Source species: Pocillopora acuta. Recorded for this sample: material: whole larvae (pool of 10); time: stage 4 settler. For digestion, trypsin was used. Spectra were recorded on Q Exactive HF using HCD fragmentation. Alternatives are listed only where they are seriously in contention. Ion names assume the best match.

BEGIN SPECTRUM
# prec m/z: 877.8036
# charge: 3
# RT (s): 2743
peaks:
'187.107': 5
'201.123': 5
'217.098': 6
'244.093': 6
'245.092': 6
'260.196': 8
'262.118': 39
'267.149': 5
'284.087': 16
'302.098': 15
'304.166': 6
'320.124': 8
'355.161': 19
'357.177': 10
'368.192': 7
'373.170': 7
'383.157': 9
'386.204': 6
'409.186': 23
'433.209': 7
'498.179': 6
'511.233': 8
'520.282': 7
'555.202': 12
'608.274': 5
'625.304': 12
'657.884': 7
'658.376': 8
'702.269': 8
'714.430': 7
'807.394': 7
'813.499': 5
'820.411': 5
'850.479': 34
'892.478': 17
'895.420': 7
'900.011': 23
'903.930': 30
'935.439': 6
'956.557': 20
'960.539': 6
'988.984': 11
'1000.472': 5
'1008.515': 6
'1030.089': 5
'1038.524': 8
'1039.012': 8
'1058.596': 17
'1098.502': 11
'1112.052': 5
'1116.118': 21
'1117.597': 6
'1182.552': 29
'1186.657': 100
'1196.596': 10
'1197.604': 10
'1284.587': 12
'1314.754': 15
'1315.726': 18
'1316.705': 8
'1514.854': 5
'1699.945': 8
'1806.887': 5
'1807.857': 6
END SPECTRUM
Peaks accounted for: 714.430 y(6), 813.499 y(7) +V, 1186.657 y(10) +PEF, 1314.754 y(11) +K, 657.884 y(11)++, 1514.854 y(13) +SL, 1699.945 y(16) +GGA, 850.479 y(16)++, 900.011 y(17)++ +V, 956.557 y(18)++ +L, 1030.089 y(19)++ +F, 1058.596 y(20)++ +G, 1116.118 y(21)++ +D, 302.098 b(3) +EGD, 284.087 b(3)-H2O, 383.157 b(4)-H2O, 498.179 b(5)-H2O, 555.202 b(6)-H2O, 702.269 b(7)-H2O, 201.123 SL internal, 320.124 DGF internal, 433.209 DGFL internal
Candidate sequences: {"EGDVDGFLVGGASLKPEFVQIINAR": 0.90}
Modifications: none | Formula: C118H187N31O37 | Calculated monoisotopic mass: 2630.3704 Da | Mass error: +7.0 ppm | Share of listed intensity explained: 45% | Bonds covered: 12 of 24 | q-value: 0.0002 | Residues the ladder does not order: E1-D3, G10-A12, S13-L14, P16-F18, Q20-R25